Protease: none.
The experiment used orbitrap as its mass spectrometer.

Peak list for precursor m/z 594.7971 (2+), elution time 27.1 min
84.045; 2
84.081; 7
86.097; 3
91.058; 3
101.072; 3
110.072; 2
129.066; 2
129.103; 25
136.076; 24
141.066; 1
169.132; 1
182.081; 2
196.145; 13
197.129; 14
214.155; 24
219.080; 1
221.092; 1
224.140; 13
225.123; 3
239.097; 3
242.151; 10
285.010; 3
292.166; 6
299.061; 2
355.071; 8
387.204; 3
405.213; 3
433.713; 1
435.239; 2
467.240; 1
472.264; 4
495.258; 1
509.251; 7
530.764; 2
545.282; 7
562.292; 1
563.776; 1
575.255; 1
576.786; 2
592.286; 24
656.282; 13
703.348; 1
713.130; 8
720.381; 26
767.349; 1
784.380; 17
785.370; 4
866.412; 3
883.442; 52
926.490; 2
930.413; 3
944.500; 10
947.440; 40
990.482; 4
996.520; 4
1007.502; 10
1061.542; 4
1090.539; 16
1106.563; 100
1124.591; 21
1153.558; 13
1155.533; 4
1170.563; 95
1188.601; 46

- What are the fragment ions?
  883.442	y(7)-CH4SO
947.440	y(7)
720.381	y(6)-CH4SO
136.076	Y immonium
592.286	y(5)-CH4SO
214.155	a(2)
784.380	y(6)
656.282	y(5)
224.140	b(2)-H2O
242.151	b(2)
1007.502	b(8)
509.251	y(4)
84.081	K-NH3 immonium
990.482	b(8)-NH3
996.520	y(8)-CH4SO
86.097	L/I immonium
387.204	b(3)-H2O
101.072	a(1)
405.213	b(3)
930.413	y(7)-NH3
225.123	b(2)-NH3
84.045	Q-NH3 immonium
530.764	y(8)++
182.081	y(1)
467.240	b(7)-NH3++
767.349	y(6)-NH3
495.258	b(8)-H2O++
221.092	y(2)-H2O

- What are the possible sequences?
  1. QLYKM(+15.99)RNGY (0.99)

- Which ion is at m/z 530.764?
  The peak at m/z 530.764 belongs to y(8)++, i.e. the last 8 residues (LYKMRNGY), charge 2+.

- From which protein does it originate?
  Proteasome subunit beta type-2 (PSMB2, P49721), residues 65 to 73.

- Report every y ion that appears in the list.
  y1, y4, y5, y6, y7 and y8.

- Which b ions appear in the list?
  b2, b3 and b8.